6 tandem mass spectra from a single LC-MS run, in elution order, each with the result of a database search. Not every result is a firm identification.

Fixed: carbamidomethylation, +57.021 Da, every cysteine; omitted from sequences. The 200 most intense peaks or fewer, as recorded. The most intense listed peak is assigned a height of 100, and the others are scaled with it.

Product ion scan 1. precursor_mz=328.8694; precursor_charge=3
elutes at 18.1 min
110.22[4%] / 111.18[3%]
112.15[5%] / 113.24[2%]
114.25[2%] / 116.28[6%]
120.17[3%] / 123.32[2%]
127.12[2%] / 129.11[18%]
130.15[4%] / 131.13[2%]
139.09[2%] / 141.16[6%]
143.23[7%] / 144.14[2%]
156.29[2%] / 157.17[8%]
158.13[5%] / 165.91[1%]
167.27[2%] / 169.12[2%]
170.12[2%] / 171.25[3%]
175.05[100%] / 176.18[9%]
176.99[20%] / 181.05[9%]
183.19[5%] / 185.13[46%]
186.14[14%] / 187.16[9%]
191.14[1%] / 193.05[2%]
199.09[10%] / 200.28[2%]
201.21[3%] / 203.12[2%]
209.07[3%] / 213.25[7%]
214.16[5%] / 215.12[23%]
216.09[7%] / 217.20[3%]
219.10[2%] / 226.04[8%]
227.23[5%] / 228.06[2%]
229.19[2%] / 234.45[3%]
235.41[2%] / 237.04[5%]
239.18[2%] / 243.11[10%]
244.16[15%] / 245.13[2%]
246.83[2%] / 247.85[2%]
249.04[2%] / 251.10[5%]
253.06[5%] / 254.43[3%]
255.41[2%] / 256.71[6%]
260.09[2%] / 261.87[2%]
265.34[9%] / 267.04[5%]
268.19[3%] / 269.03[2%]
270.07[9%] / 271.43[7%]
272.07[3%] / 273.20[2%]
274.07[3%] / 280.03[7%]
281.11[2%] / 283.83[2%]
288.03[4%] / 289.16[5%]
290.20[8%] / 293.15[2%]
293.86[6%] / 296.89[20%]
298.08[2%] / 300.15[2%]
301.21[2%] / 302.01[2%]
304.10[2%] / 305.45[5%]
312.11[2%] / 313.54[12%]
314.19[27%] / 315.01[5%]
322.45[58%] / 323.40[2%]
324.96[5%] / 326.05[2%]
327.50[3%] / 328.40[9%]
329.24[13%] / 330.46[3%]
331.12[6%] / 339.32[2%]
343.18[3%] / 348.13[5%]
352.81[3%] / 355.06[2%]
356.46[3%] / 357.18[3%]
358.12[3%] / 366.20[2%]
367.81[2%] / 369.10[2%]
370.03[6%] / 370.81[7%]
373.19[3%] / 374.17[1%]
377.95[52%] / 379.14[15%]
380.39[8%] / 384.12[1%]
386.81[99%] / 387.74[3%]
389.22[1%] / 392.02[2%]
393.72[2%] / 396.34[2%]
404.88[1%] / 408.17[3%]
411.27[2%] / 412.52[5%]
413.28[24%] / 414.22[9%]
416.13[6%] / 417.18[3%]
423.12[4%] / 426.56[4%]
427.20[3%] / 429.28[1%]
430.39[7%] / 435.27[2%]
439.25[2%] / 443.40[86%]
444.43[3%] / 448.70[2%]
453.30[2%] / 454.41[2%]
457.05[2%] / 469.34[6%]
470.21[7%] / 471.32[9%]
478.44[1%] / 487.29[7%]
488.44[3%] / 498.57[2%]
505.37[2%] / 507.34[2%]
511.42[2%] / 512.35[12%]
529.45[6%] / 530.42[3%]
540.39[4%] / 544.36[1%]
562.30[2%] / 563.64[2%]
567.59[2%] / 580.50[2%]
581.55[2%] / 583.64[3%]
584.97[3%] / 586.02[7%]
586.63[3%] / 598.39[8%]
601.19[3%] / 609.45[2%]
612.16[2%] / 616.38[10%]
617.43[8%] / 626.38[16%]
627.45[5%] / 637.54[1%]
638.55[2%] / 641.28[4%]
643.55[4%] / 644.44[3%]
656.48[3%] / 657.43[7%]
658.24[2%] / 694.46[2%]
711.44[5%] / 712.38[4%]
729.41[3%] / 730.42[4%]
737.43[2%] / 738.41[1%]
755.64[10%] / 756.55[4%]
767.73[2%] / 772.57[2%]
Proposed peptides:
1. VIENVVRR	very likely
Formula: C42H77N15O12
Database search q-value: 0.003
Explained peaks:
175.05: y1+
185.13: a2+
213.25: b2+
265.34: y4++
314.19: a3+ or y2-NH3+
322.45: y5++
377.95: y6-H2O++
386.81: y6++
413.28: y3-NH3+
414.22: y3-NH3+ iso1
443.40: y7++
512.35: y4-NH3+

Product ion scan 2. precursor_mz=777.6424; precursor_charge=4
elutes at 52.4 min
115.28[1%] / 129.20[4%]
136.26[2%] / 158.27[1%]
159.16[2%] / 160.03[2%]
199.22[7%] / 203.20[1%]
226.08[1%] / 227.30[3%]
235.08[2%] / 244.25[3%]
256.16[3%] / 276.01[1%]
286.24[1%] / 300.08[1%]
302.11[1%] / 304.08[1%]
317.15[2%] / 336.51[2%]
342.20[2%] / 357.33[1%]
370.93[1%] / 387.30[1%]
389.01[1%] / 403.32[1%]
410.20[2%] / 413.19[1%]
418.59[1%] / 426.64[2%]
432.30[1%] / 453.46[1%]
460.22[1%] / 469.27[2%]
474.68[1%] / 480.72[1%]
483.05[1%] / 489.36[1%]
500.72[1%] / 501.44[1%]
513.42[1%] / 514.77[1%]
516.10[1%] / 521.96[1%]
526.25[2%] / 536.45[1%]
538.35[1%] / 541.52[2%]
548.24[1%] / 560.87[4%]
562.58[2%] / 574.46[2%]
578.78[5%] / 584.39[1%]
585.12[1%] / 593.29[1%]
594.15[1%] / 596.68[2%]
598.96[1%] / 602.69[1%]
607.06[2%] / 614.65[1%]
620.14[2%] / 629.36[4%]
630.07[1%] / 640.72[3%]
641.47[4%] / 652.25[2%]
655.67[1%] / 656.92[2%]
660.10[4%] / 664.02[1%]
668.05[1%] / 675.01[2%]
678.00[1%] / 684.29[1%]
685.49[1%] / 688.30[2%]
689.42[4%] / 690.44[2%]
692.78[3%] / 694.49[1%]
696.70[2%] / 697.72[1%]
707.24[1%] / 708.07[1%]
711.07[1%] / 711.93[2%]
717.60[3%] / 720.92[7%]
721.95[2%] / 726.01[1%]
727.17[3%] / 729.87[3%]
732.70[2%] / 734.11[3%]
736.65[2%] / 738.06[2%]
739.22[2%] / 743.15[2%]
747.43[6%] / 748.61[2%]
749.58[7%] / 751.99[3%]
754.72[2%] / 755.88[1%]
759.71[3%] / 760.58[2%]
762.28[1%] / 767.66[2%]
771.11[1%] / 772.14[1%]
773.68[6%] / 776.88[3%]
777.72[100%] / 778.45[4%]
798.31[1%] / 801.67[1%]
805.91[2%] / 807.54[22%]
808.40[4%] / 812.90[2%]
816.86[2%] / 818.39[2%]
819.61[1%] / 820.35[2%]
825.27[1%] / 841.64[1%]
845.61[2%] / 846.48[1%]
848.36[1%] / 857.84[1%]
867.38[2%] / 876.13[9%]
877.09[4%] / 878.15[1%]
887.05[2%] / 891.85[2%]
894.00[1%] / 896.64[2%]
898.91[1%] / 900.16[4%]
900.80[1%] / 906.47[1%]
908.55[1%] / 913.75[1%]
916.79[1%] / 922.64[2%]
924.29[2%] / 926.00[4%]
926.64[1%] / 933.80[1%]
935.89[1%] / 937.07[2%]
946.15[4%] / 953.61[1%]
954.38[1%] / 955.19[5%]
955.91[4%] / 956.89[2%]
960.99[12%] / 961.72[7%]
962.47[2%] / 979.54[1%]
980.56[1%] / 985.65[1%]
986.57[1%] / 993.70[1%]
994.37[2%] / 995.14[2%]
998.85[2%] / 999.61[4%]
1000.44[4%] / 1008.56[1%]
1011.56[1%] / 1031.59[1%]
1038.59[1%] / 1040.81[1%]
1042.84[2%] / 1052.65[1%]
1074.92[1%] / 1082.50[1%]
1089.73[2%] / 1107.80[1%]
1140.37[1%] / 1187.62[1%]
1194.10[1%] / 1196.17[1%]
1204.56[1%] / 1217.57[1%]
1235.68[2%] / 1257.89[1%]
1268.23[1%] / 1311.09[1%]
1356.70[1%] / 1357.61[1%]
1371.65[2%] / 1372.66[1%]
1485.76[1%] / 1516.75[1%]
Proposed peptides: unknown

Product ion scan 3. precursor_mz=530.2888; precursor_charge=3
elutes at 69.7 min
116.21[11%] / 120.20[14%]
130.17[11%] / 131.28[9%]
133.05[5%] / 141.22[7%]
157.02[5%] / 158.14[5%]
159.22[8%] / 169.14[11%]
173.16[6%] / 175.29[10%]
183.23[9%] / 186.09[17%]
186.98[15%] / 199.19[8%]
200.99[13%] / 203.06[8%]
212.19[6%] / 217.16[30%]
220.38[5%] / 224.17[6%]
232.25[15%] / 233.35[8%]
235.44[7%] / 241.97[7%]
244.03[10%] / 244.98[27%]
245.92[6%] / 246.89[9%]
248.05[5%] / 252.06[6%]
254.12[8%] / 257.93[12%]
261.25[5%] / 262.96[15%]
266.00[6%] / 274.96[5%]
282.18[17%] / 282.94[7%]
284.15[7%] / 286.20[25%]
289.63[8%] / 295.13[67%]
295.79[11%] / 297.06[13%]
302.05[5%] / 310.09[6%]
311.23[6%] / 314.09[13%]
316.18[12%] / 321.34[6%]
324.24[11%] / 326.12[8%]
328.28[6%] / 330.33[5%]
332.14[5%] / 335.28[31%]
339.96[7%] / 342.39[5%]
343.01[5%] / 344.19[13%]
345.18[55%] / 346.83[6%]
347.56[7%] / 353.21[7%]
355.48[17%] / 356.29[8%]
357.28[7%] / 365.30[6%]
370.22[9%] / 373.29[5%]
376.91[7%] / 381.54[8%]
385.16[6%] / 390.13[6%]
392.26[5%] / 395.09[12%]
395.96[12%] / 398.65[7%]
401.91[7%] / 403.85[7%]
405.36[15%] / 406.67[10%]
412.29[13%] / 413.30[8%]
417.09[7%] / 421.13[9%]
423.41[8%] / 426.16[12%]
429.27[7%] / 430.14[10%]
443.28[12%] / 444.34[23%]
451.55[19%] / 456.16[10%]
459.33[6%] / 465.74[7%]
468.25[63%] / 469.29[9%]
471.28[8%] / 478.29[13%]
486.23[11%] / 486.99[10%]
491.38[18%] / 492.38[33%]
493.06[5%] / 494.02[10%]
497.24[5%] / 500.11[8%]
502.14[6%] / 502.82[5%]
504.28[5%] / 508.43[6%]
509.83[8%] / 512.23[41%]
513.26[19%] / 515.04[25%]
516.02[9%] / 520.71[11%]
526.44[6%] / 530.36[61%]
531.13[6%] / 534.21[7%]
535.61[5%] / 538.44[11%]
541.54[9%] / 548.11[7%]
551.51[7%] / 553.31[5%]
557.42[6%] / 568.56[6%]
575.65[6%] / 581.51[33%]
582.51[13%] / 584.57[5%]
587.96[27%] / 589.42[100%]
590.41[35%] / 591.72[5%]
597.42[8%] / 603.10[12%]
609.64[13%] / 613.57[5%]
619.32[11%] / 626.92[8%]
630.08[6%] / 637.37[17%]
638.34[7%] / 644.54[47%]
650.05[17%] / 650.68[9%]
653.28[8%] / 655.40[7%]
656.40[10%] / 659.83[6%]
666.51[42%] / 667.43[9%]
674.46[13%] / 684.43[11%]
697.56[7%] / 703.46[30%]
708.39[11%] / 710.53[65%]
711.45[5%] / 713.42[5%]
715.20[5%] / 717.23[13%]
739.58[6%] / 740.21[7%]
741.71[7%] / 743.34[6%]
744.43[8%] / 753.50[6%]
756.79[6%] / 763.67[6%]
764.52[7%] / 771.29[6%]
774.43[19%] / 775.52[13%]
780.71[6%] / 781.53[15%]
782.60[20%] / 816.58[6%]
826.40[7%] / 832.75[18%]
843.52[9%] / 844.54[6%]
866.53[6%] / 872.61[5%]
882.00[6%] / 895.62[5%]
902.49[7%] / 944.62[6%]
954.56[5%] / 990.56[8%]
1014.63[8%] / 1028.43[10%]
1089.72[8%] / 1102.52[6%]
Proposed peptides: none found

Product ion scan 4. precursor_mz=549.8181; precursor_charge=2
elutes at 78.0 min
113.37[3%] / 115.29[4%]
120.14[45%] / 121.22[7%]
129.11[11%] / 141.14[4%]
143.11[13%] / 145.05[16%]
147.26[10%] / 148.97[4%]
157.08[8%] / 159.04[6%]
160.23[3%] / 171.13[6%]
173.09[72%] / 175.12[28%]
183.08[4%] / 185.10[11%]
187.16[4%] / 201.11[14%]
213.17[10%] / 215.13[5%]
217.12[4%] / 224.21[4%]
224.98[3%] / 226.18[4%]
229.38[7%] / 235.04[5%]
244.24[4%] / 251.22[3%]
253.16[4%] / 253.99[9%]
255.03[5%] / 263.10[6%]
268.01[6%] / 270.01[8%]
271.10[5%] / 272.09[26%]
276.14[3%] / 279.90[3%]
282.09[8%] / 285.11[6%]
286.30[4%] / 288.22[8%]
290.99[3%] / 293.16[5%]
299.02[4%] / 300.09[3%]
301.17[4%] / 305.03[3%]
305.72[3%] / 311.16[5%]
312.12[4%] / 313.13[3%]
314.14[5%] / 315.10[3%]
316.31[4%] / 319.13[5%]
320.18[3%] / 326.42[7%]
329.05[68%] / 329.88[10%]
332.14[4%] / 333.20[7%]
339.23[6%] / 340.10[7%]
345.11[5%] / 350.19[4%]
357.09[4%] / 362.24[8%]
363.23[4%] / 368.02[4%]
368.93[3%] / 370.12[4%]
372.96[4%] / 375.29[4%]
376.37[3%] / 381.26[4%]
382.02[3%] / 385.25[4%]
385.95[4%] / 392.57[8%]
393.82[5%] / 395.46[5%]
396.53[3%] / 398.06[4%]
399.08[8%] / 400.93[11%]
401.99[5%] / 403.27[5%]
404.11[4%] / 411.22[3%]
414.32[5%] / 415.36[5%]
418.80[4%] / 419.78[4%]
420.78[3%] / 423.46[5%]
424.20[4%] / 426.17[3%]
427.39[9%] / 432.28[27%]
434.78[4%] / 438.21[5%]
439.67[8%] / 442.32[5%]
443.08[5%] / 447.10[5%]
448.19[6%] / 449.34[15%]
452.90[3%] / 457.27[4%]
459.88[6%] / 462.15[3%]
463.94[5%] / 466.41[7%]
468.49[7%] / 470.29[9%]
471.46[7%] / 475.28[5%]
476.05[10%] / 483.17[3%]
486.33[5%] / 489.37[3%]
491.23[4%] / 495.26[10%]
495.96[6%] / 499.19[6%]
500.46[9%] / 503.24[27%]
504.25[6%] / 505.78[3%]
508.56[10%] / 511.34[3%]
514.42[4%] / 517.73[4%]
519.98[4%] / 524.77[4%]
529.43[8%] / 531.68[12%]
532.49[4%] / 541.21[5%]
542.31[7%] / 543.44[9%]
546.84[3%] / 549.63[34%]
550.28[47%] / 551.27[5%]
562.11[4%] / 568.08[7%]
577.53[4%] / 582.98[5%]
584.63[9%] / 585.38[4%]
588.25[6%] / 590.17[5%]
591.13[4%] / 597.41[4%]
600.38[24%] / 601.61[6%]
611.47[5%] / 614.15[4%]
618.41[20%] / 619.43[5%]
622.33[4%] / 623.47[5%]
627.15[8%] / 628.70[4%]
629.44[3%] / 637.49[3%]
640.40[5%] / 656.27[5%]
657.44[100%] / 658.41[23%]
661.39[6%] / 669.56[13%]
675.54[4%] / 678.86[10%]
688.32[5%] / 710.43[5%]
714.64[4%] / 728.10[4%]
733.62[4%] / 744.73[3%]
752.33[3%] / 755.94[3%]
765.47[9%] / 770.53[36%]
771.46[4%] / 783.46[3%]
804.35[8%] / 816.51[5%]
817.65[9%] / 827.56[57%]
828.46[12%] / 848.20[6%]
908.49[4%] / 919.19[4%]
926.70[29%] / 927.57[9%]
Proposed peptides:
1. TAPTKTVAPGR	toss-up
Explained peaks:
145.05: a2+
173.09: b2+
175.12: y1+
329.05: y3+
600.38: y6+ or b6+
770.53: b8+
771.46: b8+ iso1
926.70: y9+
927.57: y9+ iso1

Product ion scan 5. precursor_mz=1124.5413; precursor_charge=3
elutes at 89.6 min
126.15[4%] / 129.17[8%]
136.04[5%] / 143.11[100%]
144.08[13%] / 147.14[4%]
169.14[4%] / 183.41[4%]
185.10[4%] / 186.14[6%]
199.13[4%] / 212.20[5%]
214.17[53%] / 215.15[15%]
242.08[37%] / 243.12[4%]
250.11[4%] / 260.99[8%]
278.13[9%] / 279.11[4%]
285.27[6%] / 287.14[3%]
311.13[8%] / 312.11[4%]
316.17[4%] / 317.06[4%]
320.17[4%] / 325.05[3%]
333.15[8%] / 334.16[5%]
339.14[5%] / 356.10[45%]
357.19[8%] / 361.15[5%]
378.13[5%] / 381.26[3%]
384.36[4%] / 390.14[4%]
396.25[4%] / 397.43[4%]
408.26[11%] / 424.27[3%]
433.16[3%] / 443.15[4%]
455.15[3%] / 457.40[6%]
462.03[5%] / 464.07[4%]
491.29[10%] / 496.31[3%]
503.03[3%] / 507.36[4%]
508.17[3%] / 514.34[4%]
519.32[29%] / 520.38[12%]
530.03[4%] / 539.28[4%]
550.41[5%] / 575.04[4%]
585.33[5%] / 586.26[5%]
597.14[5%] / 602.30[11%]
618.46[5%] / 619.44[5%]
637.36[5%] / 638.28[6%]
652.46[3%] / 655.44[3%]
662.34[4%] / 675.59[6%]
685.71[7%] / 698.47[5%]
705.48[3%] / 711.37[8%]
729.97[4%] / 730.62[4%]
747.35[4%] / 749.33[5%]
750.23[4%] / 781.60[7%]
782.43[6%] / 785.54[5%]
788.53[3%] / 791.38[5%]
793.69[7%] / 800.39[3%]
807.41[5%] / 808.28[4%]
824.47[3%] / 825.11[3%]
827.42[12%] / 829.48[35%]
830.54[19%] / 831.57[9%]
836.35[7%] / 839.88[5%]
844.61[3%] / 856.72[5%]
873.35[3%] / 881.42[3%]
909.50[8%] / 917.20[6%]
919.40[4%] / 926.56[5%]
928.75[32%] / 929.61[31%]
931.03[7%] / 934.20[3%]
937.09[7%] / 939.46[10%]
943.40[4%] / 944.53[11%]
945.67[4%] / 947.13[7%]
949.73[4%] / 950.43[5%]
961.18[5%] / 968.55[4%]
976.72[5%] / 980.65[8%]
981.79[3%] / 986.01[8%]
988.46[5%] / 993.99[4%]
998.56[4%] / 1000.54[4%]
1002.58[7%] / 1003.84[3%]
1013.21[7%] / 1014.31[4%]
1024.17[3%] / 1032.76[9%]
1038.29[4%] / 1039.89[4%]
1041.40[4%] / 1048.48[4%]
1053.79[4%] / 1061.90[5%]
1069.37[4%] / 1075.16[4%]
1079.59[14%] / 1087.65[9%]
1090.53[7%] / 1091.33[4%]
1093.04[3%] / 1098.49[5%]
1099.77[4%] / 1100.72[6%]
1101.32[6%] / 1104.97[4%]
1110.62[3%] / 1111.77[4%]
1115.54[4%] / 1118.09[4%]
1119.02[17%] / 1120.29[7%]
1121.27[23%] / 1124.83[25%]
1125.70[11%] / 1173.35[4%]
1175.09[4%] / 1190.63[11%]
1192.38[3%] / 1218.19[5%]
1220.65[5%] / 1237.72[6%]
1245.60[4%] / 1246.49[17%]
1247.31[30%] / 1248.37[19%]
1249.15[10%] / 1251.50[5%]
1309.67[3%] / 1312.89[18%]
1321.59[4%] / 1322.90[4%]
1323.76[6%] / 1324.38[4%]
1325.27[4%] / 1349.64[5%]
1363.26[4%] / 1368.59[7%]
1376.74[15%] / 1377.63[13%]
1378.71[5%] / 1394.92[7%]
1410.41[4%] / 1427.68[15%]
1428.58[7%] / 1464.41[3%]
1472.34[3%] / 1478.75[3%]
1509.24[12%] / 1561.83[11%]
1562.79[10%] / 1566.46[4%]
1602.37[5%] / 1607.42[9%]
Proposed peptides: no reliable match

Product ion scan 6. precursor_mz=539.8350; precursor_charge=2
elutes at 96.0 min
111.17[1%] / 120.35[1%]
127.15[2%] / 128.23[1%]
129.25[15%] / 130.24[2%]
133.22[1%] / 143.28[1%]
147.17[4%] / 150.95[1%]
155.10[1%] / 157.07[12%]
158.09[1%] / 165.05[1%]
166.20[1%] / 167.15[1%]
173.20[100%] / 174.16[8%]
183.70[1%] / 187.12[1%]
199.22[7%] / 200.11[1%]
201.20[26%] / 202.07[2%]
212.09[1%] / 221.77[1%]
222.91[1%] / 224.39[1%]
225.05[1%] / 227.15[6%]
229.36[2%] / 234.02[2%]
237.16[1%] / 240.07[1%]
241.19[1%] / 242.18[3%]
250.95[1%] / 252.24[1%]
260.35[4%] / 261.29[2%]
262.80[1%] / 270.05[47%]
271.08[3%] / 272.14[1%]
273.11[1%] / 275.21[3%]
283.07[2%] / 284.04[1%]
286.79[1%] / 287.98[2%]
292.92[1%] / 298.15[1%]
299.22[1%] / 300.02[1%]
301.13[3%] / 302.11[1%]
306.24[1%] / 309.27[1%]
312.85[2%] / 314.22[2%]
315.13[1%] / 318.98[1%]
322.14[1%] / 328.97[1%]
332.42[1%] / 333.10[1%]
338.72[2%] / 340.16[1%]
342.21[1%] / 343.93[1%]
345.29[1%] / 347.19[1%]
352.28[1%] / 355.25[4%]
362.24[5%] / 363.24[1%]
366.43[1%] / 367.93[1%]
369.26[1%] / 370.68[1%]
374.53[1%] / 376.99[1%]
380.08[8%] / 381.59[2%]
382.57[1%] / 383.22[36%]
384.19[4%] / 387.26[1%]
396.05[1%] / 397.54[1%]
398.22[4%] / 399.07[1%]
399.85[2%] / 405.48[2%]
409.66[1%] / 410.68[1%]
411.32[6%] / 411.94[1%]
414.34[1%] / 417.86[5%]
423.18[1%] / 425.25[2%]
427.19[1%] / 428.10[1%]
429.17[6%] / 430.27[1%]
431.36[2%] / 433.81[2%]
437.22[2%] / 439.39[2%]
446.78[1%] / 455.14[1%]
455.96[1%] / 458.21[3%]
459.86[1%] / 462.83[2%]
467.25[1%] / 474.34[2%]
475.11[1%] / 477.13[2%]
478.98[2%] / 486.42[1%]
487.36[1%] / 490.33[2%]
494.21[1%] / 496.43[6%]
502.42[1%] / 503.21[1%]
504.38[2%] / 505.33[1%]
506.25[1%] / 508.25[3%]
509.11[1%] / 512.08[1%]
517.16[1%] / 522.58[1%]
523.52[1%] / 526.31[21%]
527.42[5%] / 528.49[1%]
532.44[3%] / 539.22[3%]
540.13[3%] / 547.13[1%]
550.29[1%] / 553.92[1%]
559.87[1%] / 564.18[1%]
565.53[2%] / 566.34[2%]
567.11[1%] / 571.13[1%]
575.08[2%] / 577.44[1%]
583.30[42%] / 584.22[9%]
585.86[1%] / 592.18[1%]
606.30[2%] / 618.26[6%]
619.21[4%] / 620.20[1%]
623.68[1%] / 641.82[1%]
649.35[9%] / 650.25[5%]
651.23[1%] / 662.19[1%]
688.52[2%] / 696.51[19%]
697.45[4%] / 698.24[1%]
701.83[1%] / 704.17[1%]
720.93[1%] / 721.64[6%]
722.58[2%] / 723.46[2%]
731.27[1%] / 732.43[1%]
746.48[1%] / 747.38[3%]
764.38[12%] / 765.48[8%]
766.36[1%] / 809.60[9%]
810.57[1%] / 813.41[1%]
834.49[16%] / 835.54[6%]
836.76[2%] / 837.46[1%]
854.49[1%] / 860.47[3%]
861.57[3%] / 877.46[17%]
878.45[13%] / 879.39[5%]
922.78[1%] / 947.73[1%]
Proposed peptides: unassigned

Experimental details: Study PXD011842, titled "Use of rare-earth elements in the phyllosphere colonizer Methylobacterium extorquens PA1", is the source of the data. organism=Methylorubrum extorquens PA1. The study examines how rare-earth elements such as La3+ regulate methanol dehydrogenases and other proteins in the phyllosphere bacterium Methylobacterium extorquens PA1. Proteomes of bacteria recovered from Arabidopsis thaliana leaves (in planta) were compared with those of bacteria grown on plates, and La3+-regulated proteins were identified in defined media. Conditions of this sample: strain: PA1; material: bacterial cells. Protease: trypsin. MS instrument: Orbitrap Fusion | fragmentation: HCD. Expect fragment mass errors of up to 0.5 m/z.